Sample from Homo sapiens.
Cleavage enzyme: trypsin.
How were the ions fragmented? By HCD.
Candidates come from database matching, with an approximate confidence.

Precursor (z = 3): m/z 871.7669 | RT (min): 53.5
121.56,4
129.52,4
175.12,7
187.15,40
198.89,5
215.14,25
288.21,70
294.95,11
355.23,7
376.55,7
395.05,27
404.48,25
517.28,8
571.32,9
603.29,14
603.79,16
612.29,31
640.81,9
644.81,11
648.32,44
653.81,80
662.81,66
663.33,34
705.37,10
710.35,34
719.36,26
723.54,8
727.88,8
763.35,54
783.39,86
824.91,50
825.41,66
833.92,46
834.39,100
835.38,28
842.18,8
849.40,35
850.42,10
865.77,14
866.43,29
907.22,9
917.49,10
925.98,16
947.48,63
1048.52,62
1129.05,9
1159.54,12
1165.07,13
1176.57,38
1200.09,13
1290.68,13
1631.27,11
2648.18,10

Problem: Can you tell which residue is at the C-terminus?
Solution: Arginine, written R.

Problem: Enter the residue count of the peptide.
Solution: Its length is 24 residues.

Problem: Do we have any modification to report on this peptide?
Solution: None.

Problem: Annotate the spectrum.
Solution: 175.12 is y1, 288.21 is y2, 517.28 is y5, 648.32 is y6, 763.35 is y7, 834.39 is y8, 947.48 is y9, 1048.52 is y10, 1176.57 is y11, 1129.05 is y20(2+), 1200.09 is y22(2+), 215.14 is b2, 612.29 is b11(2+), 662.81 is b12(2+), 719.36 is b13(2+), 783.39 is b14(2+), 833.92 is b15(2+), 925.98 is b17(2+), 1159.54 is y11-NH3, 603.29 is b11-H2O(2+), 603.79 is b11-NH3(2+), 653.81 is b12-H2O(2+), 710.35 is b13-H2O(2+), 824.91 is b15-H2O(2+), 825.41 is b15-NH3(2+), 187.15 is a2, 865.77 is precursor-H2O(3+)

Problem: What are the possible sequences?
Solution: TLAAHDRDNQTTLQTLADMGGDLR
ID confidence: high, 99%

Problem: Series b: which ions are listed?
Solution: b2, b11, b12, b13, b14, b15 and b17.

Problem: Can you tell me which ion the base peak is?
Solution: The annotation at m/z 834.39 is y8, which stands for the last 8 residues (ADMGGDLR), charge 1+.

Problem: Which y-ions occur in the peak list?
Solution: y1, y2, y5, y6, y7, y8, y9, y10, y11, y20 and y22.

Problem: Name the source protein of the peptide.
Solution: Probable E3 ubiquitin-protein ligase HERC1 (HERC1, Q15751), residues 3394 to 3417.